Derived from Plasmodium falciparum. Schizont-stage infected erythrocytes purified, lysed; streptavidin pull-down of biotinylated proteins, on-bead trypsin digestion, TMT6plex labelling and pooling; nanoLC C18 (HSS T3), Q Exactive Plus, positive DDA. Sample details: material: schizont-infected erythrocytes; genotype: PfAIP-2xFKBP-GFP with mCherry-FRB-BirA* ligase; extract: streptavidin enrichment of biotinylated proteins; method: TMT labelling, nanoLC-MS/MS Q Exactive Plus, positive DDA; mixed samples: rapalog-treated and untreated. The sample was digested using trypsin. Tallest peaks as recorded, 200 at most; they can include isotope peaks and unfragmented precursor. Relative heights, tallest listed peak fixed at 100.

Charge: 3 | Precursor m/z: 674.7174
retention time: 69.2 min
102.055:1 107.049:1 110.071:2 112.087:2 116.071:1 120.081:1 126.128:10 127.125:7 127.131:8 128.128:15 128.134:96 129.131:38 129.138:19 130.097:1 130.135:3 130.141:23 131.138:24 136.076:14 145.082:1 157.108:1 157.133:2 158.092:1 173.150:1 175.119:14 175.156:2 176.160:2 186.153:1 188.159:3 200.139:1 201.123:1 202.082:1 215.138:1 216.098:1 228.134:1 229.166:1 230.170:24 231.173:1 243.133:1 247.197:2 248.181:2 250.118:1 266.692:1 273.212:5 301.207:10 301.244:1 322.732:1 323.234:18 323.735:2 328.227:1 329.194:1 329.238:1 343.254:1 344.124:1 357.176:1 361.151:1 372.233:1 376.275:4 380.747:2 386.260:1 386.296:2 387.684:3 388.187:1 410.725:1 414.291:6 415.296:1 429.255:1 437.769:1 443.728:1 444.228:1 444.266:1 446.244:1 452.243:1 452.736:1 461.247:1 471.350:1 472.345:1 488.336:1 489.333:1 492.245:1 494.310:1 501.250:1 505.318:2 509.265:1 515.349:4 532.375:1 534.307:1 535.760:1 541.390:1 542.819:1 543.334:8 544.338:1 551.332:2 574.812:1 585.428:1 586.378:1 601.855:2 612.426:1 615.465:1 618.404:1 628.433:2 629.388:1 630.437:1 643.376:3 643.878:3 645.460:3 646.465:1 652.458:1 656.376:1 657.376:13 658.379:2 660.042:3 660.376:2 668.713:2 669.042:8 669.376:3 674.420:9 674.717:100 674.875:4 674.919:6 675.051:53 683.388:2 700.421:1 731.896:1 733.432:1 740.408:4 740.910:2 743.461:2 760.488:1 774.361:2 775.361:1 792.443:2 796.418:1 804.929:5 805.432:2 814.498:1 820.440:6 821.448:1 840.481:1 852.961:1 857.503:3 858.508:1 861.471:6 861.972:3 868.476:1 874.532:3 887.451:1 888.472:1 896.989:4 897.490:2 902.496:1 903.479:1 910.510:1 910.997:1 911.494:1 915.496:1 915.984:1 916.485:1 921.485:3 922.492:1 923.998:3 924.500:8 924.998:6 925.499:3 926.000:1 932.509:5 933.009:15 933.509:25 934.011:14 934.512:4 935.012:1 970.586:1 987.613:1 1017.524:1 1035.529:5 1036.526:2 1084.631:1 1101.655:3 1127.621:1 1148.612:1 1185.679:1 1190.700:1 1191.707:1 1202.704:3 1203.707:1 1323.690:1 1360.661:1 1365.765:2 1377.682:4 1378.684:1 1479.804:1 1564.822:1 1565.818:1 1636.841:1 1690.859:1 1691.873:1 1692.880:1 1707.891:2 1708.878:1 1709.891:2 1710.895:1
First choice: [+229.1629]-ALENYTNINDIK[+229.1629]R
How sure: very strong
Other contenders: none in contention
Modified residues: a TMT 6/10/11-plex tag on the N-terminus and a TMT 6/10/11-plex tag on K12
Chemical formula: C83[13C]8H150N22[15N]2O27
Calculated monoisotopic mass: 2021.1311 Da
Mass error: -0.4 ppm
Matched intensity: 76%
Cleavages seen: 12 of 12
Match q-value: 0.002
Organism: Plasmodium falciparum
Precursor neutral mass: 2021.130 Da
Stretches of unproven order: none
Peak identities:
imm(E)	102.055
imm(R-NH3)	112.087
reporter	126.128
reporter	127.125
reporter	127.131
reporter	128.128
reporter	128.134
reporter	129.131
reporter	129.138
reporter	130.135
reporter	130.141
reporter	131.138
imm(Y)	136.076
y1-H2O	157.108
y1-NH3	158.092
y1	175.119
int. NI-CO	200.139
int. LE-CO	215.138
int. TN	216.098
int. NI	228.134
cleaved tag	230.170
cleaved tag isotope	231.173
int. LE	243.133
y2 2+	266.692
a1	273.212
b1	301.207
y3 2+	323.234
y3 2+ isotope	323.735
int. LEN	357.176
y4-NH3 2+	372.233
y4 2+	380.747
a2	386.296
b2	414.291
b2 isotope	415.296
y5-NH3 2+	429.255
y5 2+	437.769
int. IK[+229.1629]	471.350
int. YTNI	492.245
y6 2+	494.310
y2-NH3	515.349
y2	532.375
y7-NH3 2+	542.819
b3	543.334
b3 isotope	544.338
y7 2+	551.332
int. DIK[+229.1629]	586.378
y8 2+	601.855
y3-NH3	628.433
y3	645.460
y3 isotope	646.465
b4	657.376
b4 isotope	658.379
precursor-H2O 3+	668.713
precursor-NH3 3+	669.042
precursor-NH3 3+ isotope	669.376
precursor 3+	674.717
precursor 3+ isotope	675.051
y9 2+	683.388
int. NDIK[+229.1629]	700.421
y10-NH3 2+	731.896
y10 2+	740.408
y10 2+ isotope	740.910
y4-NH3	743.461
y4	760.488
a5	792.443
y11-NH3 2+	796.418
y11 2+	804.929
y11 2+ isotope	805.432
b5	820.440
b5 isotope	821.448
y12-NH3 2+	852.961
y5-NH3	857.503
y5-NH3 isotope	858.508
y12 2+	861.471
y12 2+ isotope	861.972
y5	874.532
b6-H2O	903.479
b6	921.485
b6 isotope	922.492
y6-NH3	970.586
y6	987.613
b7-H2O	1017.524
b7	1035.529
b7 isotope	1036.526
y7-NH3	1084.631
y7	1101.655
b8	1148.612
y8-NH3	1185.679
y8	1202.704
y8 isotope	1203.707
b10-NH3	1360.661
y9	1365.765
b10	1377.682
b10 isotope	1378.684
y10	1479.804